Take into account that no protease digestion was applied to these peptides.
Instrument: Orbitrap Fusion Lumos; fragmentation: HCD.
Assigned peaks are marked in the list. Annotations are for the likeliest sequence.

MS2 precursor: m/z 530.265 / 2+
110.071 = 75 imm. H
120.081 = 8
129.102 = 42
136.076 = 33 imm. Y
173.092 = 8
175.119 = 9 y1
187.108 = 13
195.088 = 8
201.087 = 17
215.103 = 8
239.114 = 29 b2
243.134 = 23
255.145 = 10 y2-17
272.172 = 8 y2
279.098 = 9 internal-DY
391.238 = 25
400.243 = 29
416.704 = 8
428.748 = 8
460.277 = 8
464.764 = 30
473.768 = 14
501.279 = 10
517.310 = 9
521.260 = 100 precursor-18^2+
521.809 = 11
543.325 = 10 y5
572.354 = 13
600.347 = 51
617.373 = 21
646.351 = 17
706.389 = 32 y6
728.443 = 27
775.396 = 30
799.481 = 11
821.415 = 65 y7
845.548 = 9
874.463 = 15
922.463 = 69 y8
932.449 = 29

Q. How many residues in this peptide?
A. The peptide has 9 residues.

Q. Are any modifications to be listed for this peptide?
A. Negative.

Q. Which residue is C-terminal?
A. R = arginine.

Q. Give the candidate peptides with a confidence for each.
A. HTDYASIPR
Probability correct: 0.99
Could also be: none in contention